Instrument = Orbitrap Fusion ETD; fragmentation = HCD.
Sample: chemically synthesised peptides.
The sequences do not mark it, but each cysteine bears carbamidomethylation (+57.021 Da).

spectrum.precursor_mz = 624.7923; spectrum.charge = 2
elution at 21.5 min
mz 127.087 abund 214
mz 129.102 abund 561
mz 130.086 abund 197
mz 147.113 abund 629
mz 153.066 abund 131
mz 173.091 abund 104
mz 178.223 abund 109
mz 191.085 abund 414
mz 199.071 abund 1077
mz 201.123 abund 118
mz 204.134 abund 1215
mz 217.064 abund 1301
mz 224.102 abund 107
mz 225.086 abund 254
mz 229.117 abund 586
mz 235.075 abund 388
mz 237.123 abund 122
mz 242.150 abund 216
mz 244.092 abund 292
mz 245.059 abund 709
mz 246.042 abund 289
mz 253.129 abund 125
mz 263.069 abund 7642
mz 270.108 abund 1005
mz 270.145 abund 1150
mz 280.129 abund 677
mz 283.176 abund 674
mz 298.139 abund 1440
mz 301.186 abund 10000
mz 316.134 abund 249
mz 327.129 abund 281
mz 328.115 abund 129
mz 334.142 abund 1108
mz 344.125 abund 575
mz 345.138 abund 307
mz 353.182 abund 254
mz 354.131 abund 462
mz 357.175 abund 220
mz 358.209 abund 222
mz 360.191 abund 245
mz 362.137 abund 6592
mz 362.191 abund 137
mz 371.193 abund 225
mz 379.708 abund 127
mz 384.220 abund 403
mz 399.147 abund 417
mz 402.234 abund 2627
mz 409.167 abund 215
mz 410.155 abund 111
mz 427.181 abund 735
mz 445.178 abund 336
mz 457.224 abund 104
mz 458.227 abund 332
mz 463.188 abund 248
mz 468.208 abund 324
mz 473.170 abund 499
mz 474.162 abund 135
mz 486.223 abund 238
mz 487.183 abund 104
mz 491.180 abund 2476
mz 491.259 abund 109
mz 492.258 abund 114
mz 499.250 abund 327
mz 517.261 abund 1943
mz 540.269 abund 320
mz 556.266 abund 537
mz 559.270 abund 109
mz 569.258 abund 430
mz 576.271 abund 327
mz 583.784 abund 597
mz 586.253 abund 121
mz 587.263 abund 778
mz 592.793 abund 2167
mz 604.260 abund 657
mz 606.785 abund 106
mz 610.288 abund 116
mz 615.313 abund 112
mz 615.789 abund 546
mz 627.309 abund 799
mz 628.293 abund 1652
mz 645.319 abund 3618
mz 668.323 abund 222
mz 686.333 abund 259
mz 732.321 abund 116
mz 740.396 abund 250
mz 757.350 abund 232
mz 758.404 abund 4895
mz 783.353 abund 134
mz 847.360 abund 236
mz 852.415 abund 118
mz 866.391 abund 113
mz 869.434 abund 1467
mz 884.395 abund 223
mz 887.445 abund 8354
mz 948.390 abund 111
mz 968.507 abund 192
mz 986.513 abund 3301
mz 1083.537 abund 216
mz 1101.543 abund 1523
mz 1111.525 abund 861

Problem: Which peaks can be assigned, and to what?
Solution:
y1	147.113
y2	204.134
y3	301.186
y4	402.234
y5	517.261
y6	645.319
y7	758.404
y7++	379.708
y8	887.445
y9	986.513
y10	1101.543
b2	263.069
b3	362.137
b4	491.180
b5	604.260
b6	732.321
b8	948.390
y1-H2O	129.102
y1-NH3	130.086
y3-H2O	283.176
y4-H2O	384.220
y5-H2O	499.250
y6-H2O	627.309
y6-NH3	628.293
y7-H2O	740.396
y7-NH3++	371.193
y8-H2O	869.434
y9-H2O	968.507
y10-H2O	1083.537
b2-CH4SO	199.071
b2-H2O	245.059
b3-CH4SO	298.139
b3-H2O	344.125
b4-CH4SO	427.181
b4-H2O	473.170
b5-CH4SO	540.269
b5-H2O	586.253
b6-CH4SO	668.323
b7-CH4SO	783.353
b8-CH4SO	884.395
a2	235.075
a3	334.142
a4	463.188
a5	576.271
parent-CH4SO++	592.793
parent-H2O++	615.789
int VE-CO	201.123
int VE	229.117
int IQ	242.150
int QD	244.092
int QDT-H2O	327.129
int QDT	345.138
int IQD	357.175
int DVEI	457.224
int IQDT	458.227
int EIQD	486.223

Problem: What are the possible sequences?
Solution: M(ox)DVEIQDTPGK
Posterior probability: 0.99

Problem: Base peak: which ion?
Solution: You are looking at y3 at m/z 301.186, which corresponds to the last 3 residues (PGK), charge 1+.